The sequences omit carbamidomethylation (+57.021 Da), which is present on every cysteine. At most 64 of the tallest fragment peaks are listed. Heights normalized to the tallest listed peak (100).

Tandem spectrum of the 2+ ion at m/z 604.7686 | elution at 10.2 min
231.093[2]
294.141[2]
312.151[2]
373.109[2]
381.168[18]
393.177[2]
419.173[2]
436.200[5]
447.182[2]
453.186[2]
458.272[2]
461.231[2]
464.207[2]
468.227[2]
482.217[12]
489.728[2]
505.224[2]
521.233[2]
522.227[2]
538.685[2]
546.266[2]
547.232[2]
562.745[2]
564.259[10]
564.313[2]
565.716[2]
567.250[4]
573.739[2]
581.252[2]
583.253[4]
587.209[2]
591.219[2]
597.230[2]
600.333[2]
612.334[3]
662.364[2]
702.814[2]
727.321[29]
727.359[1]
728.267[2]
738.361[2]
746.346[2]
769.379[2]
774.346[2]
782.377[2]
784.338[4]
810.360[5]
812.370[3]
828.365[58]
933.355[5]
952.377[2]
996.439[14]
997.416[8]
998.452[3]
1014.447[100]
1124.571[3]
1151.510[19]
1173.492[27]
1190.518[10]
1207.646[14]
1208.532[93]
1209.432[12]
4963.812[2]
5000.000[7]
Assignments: 1014.447 [y(7)], 1208.532 [precursor], 828.365 [y(6)], 727.321 [y(5)], 1151.510 [y(8)], 381.168 [b(3)], 996.439 [y(7)-H2O], 482.217 [b(4)], 564.259 [y(4)], 997.416 [y(7)-NH3], 810.360 [y(6)-H2O], 436.200 [y(3)], 933.355 [b(7)], 567.250 [y(8)-H2O++], 464.207 [b(4)-H2O], 547.232 [y(4)-NH3], 419.173 [y(3)-NH3], 393.177 [int. TYQ]
Candidates: {"GHWTYQCTR": "very strong, 99%"}
Mods: only the fixed ones; Precursor error: +2.8 ppm; Cleavages seen: 7 of 8; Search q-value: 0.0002; Observed mass: 1207.523 Da

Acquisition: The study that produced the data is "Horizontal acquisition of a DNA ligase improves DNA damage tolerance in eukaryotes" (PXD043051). Organism of origin: Adineta vaga. Sample conditions: material: whole animal soluble protein extract. The protease here was trypsin. The mass spectrometer was timsTOF Pro.